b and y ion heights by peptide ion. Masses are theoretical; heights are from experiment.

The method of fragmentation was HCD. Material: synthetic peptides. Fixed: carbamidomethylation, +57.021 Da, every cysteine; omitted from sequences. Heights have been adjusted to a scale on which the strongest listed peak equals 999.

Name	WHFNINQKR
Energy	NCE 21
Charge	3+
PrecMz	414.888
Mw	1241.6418
> 460.26 [999] y7^2
> 528.79 [897] y8^2
> 324.15 [333] b2
> 545.32 [154] y4
> 585.26 [154] b4
> 431.27 [128] y3
> 303.21 [77] y2
> 386.72 [77] y6^2
> 175.12 [51] y1
> 273.16 [51] y4^2
> 698.34 [51] b5
> 329.70 [26] y5^2
> 471.21 [26] b3
> 658.40 [26] y5
> 772.44 [26] y6
END

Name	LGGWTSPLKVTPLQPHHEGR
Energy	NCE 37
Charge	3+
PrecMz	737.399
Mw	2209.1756
> 732.35 [999] y6
> 1070.55 [500] y9
> 498.24 [320] y4
> 1171.60 [310] y10
> 232.14 [220] y2
> 1270.67 [220] y11
> 366.68 [180] y6^2
> 318.15 [170] y5^2
> 635.30 [150] y5
> 228.13 [140] b3
> 361.18 [130] y3
> 171.11 [120] b2
> 535.78 [120] y9^2
> 860.41 [110] y7
> 175.12 [80] y1
> 699.88 [80] y12^2
> 804.95 [80] y14^2
> 414.21 [70] b4
> 586.30 [60] y10^2
> 973.50 [60] y8
> 848.47 [50] y15^2
> 1140.64 [50] b11
> 1039.59 [40] b10
> 1398.76 [40] y12
> 515.26 [30] b5
> 635.84 [30] y11^2
> 940.53 [30] b9
> 1049.05 [30] y19^2
> 1608.90 [30] y14
END

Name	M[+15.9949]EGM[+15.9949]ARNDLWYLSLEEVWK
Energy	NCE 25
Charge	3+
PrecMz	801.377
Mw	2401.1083
> 890.46 [999] y7
> 618.76 [749] b10^2
> 1003.55 [729] y8
> 700.29 [689] b11^2
> 1166.61 [509] y9
> 1050.43 [450] b9
> 803.43 [270] y6
> 525.72 [260] b9^2
> 756.83 [250] b12^2
> 1236.51 [250] b10
> 690.35 [240] y5
> 1063.52 [210] y17^2
> 469.18 [170] b8^2
> 1352.69 [160] y10
> 333.19 [130] y2
> 800.35 [130] b13^2
> 561.30 [90] y4
> 583.81 [80] y9^2
> 676.85 [80] y10^2
> 921.41 [60] b15^2
> 937.35 [60] b8
> 985.93 [60] b16^2
> 1399.58 [60] b11
> 277.09 [50] b2
> 432.26 [50] y3
> 502.28 [50] y8^2
> 147.11 [40] y1
> 961.49 [30] y15^2
> 1128.04 [30] y18^2
> 1035.01 [10] y16^2
END

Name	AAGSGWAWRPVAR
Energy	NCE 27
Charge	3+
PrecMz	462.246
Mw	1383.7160
> 621.83 [999] y11^2
> 657.35 [210] y12^2
> 143.08 [110] b2
> 549.80 [110] y9^2
> 593.32 [100] y10^2
> 428.25 [30] y7^2
> 521.29 [30] y8^2
> 175.12 [20] y1
> 200.10 [10] b3
> 392.73 [10] y6^2
END

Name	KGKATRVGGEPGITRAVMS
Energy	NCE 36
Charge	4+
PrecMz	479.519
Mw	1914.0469
> 106.05 [999] y1
> 560.33 [897] b17^3
> 569.82 [559] b12^2
> 527.31 [508] b16^3
> 492.78 [474] b10^2
> 664.34 [322] y6
> 503.63 [305] b15^3
> 604.01 [220] b18^3
> 237.09 [169] y2
> 186.12 [102] b2
> 428.26 [85] b9^2
> 559.29 [85] y11^2
> 596.32 [85] y18^3
> 563.30 [68] y5
> 626.36 [68] b13^2
> 839.99 [68] b17^2
> 541.31 [51] b11^2
> 715.38 [51] y14^2
> 777.43 [51] y7
> 314.22 [34] b3
> 577.32 [34] y17^3
> 984.56 [34] b10
END

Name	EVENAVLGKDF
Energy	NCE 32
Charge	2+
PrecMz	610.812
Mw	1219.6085
> 579.31 [999] y5
> 466.23 [729] y4
> 678.38 [579] y6
> 992.50 [470] y9
> 863.46 [400] y8
> 749.42 [360] y7
> 229.12 [180] b2
> 409.21 [130] y3
> 543.24 [110] b5
> 358.16 [60] b3
END

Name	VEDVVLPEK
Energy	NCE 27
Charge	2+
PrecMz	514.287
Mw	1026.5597
> 799.46 [999] y7
> 373.21 [789] y3
> 229.12 [759] b2
> 344.15 [360] b3
> 585.36 [320] y5
> 486.29 [270] y4
> 928.50 [270] y8
> 684.43 [150] y6
> 443.21 [130] b4
> 147.11 [40] y1
> 542.28 [40] b5
> 276.16 [20] y2
> 655.37 [20] b6
END

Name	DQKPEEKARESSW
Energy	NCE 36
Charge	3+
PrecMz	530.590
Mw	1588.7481
> 609.79 [999] y10^2
> 205.10 [500] y1
> 673.84 [500] y11^2
> 735.34 [460] y6
> 244.09 [360] b2
> 992.48 [210] y8
> 292.13 [190] y2
> 863.44 [190] y7
> 664.30 [120] y5
> 1121.52 [120] y9
> 496.74 [110] y8^2
> 1218.57 [100] y10
> 432.22 [90] y7^2
> 693.34 [80] b12^2
> 598.28 [60] b5
> 561.26 [50] y9^2
> 649.82 [40] b11^2
> 372.19 [30] b3
> 379.16 [20] y3
> 541.78 [20] b9^2
> 606.30 [20] b10^2
> 727.33 [20] b6
> 469.24 [10] b4
> 737.87 [10] y12^2
END